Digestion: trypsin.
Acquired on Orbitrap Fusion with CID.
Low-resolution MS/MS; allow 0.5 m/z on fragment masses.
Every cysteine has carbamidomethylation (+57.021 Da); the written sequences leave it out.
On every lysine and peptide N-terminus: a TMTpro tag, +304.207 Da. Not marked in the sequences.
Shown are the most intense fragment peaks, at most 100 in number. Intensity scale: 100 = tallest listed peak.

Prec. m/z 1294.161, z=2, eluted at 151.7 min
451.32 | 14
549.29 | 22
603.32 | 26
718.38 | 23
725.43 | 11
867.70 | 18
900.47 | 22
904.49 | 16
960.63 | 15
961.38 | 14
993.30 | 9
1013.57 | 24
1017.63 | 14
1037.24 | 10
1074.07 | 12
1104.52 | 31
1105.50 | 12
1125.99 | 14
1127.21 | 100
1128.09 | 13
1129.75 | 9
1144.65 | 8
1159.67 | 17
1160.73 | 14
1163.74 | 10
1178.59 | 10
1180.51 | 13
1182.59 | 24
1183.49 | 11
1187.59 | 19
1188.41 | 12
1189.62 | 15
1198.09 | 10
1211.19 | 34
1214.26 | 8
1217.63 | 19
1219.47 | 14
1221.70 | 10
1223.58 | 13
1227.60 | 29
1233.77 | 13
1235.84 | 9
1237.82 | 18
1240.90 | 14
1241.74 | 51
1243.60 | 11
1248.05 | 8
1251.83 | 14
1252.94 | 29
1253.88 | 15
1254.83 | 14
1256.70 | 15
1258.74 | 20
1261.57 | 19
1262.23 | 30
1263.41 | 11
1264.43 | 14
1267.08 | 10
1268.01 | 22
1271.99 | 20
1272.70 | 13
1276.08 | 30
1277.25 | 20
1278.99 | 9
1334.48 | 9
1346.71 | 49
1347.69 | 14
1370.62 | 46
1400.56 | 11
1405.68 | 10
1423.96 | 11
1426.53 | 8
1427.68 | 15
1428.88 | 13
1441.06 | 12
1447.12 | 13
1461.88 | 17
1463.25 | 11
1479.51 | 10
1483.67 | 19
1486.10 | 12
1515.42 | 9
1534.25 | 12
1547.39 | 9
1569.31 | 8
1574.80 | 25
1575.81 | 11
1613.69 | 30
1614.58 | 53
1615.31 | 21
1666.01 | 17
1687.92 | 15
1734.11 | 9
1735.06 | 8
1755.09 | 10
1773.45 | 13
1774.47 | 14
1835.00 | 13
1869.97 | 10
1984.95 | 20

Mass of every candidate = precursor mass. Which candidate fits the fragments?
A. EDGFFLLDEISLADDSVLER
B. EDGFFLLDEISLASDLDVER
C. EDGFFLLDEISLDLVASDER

It is A, EDGFFLLDEISLADDSVLER. The b and y ions that match come to 20 for A, 16 for B and 15 for C.

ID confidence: near certain
Fragment matches:
  603.32 y5
  718.38 y6
  904.49 y8
  1017.63 y9
  1104.52 y10
  1217.63 y11
  1346.71 y12
  1574.80 y14
  1687.92 y15
  1835.00 y16
  549.29 b2
  900.47 b5
  1013.57 b6
  1241.74 b8
  1370.62 b9
  1869.97 b14
  1984.95 b15
  1223.58 b8-H2O
  725.43 a4
  1105.50 y10 iso1
  1347.69 y12 iso1
  1575.81 y14 iso1